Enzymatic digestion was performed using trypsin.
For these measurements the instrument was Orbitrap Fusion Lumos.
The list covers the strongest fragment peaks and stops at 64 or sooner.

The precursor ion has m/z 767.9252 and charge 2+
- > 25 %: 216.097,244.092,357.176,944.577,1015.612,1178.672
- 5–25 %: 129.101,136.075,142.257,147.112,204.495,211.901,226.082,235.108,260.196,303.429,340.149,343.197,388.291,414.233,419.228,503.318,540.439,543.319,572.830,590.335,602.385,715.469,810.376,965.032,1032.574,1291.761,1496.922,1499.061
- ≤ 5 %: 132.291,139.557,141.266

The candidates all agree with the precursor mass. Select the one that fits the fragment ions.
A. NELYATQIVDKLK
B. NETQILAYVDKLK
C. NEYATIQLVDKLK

A
Matched b and y ions by option: 12 for A, 7 for B and 8 for C.

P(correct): 99%
Fragment annotation:
y1+: 147.112
y2+: 260.196
y3+: 388.291
y4+: 503.318
y5+: 602.385
y6+: 715.469
y8+: 944.577
y9+: 1015.612
y10+: 1178.672
y11+: 1291.761
b2+: 244.092
b3+: 357.176
y1-H2O+: 129.101
b2-H2O+: 226.082
b3-NH3+: 340.149
a2+: 216.097
int YA: 235.108
int TQI: 343.197
int ATQI: 414.233
Imm-Y: 136.075